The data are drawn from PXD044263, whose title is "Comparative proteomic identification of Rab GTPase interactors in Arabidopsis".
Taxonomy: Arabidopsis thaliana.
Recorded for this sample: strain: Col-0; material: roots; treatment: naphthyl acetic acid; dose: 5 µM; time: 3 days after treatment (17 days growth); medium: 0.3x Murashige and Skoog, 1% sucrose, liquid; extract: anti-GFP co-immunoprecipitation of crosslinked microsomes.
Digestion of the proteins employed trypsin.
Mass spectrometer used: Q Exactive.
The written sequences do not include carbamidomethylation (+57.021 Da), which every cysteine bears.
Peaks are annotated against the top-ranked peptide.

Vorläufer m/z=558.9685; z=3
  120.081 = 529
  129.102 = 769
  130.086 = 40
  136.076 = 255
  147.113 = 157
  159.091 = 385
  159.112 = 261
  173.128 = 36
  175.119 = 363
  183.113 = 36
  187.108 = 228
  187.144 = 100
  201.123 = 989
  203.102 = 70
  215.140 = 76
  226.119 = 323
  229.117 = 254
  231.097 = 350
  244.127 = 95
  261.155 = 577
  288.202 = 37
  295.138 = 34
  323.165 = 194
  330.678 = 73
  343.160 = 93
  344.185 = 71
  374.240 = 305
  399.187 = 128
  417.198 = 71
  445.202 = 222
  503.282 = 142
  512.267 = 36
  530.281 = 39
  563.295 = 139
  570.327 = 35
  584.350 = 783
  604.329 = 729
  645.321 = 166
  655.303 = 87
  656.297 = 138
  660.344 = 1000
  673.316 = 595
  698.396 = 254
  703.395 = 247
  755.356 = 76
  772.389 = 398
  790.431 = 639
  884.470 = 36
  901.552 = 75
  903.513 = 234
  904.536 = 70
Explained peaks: 147.113 = y1 | 261.155 = y2 | 374.240 = y3 | 503.282 = y4 | 604.329 = y5 | 703.395 = y6 | 790.431 = y7 | 903.513 = y8 | 445.202 = b4 | 673.316 = b6 | 772.389 = b7 | 129.102 = y1-H2O | 130.086 = y1-NH3 | 244.127 = y2-NH3 | 655.303 = b6-H2O | 755.356 = b7-NH3 | 645.321 = a6 | 343.160 = internal-NDI | 417.198 = internal-SVTE
Peptide: DSKNDIVLSVTELNK
Posterior probability: 99%
Modifications: none; Elemental formula: C71H123N19O27; Calculated monoisotopic mass: 1673.8836 Da; Cleavages seen: 10 of 14; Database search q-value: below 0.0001; Observed mass: 1673.884 Da; Order taken from the database: D1-N4, D5-I6